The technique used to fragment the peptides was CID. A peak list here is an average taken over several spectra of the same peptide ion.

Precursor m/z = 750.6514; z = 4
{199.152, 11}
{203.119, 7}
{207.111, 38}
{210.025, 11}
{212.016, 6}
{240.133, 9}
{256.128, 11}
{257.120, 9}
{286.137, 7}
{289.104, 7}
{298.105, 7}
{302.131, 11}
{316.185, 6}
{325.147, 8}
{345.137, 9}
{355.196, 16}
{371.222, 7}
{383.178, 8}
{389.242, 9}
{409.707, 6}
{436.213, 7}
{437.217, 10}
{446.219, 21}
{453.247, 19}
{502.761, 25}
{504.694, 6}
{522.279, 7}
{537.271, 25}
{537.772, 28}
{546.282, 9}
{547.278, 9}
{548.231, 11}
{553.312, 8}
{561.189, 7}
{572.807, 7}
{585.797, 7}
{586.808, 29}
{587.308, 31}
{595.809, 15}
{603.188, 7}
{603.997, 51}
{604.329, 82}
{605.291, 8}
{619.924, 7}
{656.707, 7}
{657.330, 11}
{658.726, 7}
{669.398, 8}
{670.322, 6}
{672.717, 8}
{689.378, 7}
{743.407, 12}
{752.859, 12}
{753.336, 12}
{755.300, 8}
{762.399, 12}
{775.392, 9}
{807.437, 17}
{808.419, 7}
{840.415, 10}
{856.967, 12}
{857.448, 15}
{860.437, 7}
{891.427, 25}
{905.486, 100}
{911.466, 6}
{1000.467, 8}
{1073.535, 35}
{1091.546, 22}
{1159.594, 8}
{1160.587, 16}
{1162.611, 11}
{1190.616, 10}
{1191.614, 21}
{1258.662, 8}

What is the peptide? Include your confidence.
SFGSNRIEISVPVGAQVVYSKYAGTELK
Estimated confidence: 0.99

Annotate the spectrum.
y3 at 389.242 | y10 at 1159.594 | y11 at 1258.662 | y12+++ at 453.247 | y13++ at 743.407 | y15++ at 807.437 | y16++ at 856.967 | y17++ at 905.486 | y17+++ at 603.997 | b7 at 762.399 | b8 at 891.427 | b8++ at 446.219 | b9++ at 502.761 | b10 at 1091.546 | b10++ at 546.282 | b11 at 1190.616 | b11++ at 595.809 | b22++ at 1191.614 | y3-H2O at 371.222 | b8-H2O++ at 437.217 | b10-H2O at 1073.535 | b10-H2O++ at 537.271 | b10-NH3++ at 537.772 | b11-H2O++ at 586.808 | b11-NH3++ at 587.308 | a2 at 207.111 | a11 at 1162.611 | internal-GAQ at 257.120 | y17+++ iso1 at 604.329

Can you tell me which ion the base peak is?
It is y17++ at m/z 905.486: the last 17 residues (PVGAQVVYSKYAGTELK), charge 2+.

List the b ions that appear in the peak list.
b7, b8, b9, b10, b11 and b22.

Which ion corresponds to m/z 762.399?
m/z 762.399 is assigned as b7, that is, the first 7 residues (SFGSNRI), charge 1+.

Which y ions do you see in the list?
y3, y10, y11, y12, y13, y15, y16 and y17.